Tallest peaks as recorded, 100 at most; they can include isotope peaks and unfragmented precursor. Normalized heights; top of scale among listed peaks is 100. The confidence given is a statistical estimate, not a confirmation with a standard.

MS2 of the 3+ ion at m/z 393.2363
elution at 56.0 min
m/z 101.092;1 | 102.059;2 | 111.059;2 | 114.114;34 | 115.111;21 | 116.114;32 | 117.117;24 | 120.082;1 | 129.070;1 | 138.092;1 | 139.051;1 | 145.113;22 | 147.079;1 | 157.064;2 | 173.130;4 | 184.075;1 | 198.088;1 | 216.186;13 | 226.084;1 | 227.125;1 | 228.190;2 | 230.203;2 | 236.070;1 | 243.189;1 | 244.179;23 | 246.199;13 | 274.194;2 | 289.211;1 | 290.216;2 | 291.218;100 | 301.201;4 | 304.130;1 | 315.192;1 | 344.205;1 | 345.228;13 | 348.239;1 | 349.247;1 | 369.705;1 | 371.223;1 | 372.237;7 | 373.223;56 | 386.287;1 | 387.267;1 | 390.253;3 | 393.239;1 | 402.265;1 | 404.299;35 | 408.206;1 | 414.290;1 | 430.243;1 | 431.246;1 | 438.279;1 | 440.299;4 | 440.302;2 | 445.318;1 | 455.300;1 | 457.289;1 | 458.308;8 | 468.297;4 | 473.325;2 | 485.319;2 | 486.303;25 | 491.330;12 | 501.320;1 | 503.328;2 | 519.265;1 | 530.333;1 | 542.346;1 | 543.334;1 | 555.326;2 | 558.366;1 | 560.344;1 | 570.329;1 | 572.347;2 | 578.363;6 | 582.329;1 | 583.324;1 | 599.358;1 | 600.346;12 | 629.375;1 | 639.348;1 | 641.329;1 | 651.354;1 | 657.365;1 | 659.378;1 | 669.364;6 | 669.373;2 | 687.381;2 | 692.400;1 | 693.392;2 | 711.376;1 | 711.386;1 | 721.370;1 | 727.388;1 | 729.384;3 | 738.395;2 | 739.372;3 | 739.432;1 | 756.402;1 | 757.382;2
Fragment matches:
291.218,y1
404.299,y2
491.330,y3
578.363,y4
692.400,y5
244.179,b1
373.223,b2
486.303,b3
600.346,b4
687.381,b5
386.287,y2-H2O
387.267,y2-NH3
473.325,y3-H2O
560.344,y4-H2O
468.297,b3-H2O
582.329,b4-H2O
583.324,b4-NH3
669.373,b5-H2O
756.402,b6-H2O
757.382,b6-NH3
216.186,a1
345.228,a2
458.308,a3
393.239,parent³⁺
114.114,tag reporter
115.111,tag reporter
116.114,tag reporter
117.117,tag reporter
Best candidate: [+144.1021]-VEINSSIK[+144.1021]
Estimated confidence: 99%
Competing matches: none in contention
Modifications: an iTRAQ 4-plex tag on the N-terminus and an iTRAQ 4-plex tag on K8
Chemical formula: C46[13C]6H92N12[15N]2O16
Share of listed intensity explained: 76%
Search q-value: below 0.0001
Measured neutral mass: 1176.687 Da

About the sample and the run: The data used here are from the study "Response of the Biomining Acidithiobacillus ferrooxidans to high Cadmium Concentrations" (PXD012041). Sample from Acidithiobacillus ferrooxidans ATCC 53993. Sample conditions: strain: ATCC 53993; material: cells; itraq mix: control (114), adapted to 100 mM CdSO4 (115), 60 min shock in 75 mM CdSO4 (116). Digestion: trypsin. The peptides were measured on TripleTOF 5600.